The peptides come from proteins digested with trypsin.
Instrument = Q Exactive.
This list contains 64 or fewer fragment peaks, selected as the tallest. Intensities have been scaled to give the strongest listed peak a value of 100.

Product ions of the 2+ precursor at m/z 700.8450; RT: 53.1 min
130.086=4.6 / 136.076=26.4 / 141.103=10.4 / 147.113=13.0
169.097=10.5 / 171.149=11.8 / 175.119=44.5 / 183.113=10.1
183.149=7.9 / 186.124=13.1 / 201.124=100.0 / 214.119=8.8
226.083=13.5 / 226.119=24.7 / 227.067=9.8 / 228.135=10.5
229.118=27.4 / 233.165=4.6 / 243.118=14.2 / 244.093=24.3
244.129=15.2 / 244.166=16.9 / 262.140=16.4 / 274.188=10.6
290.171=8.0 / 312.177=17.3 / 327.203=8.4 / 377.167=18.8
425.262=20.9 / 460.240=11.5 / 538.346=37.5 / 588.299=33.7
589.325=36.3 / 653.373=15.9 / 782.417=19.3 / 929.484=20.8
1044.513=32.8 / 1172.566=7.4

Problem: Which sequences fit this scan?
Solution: DLQDFEDILHR [99%]

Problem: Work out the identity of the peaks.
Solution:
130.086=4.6 [?] / 136.076=26.4 [?] / 141.103=10.4 [?] / 147.113=13.0 [?]
169.097=10.5 [?] / 171.149=11.8 [?] / 175.119=44.5 [y1] / 183.113=10.1 [?]
183.149=7.9 [?] / 186.124=13.1 [?] / 201.124=100.0 [a2] / 214.119=8.8 [?]
226.083=13.5 [?] / 226.119=24.7 [?] / 227.067=9.8 [?] / 228.135=10.5 [?]
229.118=27.4 [b2] / 233.165=4.6 [?] / 243.118=14.2 [?] / 244.093=24.3 [internal QD]
244.129=15.2 [?] / 244.166=16.9 [?] / 262.140=16.4 [?] / 274.188=10.6 [?]
290.171=8.0 [?] / 312.177=17.3 [y2] / 327.203=8.4 [?] / 377.167=18.8 [?]
425.262=20.9 [y3] / 460.240=11.5 [?] / 538.346=37.5 [y4] / 588.299=33.7 [?]
589.325=36.3 [?] / 653.373=15.9 [y5] / 782.417=19.3 [y6] / 929.484=20.8 [y7]
1044.513=32.8 [y8] / 1172.566=7.4 [y9]